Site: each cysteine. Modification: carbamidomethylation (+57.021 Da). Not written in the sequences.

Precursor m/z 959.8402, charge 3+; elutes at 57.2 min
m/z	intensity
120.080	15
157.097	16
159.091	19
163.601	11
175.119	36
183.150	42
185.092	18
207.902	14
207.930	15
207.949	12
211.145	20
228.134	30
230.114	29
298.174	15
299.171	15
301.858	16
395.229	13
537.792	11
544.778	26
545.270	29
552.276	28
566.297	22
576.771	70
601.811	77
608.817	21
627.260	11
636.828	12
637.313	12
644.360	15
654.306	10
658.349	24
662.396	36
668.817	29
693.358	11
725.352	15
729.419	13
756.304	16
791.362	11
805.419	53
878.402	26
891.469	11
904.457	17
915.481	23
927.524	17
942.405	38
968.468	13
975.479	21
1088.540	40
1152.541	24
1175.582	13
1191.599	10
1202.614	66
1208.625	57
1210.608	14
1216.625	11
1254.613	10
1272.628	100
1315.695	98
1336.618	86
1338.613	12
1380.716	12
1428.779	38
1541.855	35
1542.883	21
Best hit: VQALLHPNEEALILPSPISVEM[+15.9949]SAM[+15.9949]R
Est. probability: 0.90
Formula: C125H209N33O40S2 | Monoisotopic mass: 2876.4776 Da | Mass error: +7.4 ppm | Measured neutral mass: 2876.499 Da
Ion assignments:
120.080	15	unknown
157.097	16	int PS-CO
159.091	19	unknown
163.601	11	unknown
175.119	36	y1
183.150	42	int LP-CO
185.092	18	int PS
207.902	14	unknown
207.930	15	unknown
207.949	12	unknown
211.145	20	int LP
228.134	30	b2
230.114	29	unknown
298.174	15	int LPS
299.171	15	b3
301.858	16	unknown
395.229	13	b4-NH3
537.792	11	unknown
544.778	26	unknown
545.270	29	unknown
552.276	28	unknown
566.297	22	b10(2+)
576.771	70	y10(2+)
601.811	77	b11(2+)
608.817	21	unknown
627.260	11	y5
636.828	12	unknown
637.313	12	unknown
644.360	15	unknown
654.306	10	int PNEEAL
658.349	24	b12(2+)
662.396	36	b6
668.817	29	y12(2+)
693.358	11	y13-CH4SO(2+)
725.352	15	y13(2+)
729.419	13	unknown
756.304	16	y6
791.362	11	unknown
805.419	53	unknown
878.402	26	y8-CH4SO
891.469	11	unknown
904.457	17	unknown
915.481	23	unknown
927.524	17	unknown
942.405	38	y8
968.468	13	unknown
975.479	21	unknown
1088.540	40	y10-CH4SO
1152.541	24	y10
1175.582	13	unknown
1191.599	10	unknown
1202.614	66	b11
1208.625	57	unknown
1210.608	14	unknown
1216.625	11	unknown
1254.613	10	unknown
1272.628	100	y12-CH4SO
1315.695	98	b12
1336.618	86	y12
1338.613	12	unknown
1380.716	12	y25-H2O(2+)
1428.779	38	b13
1541.855	35	b14
1542.883	21	unknown

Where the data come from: The sample was digested using trypsin. Which instrument and fragmentation? Q Exactive and HCD.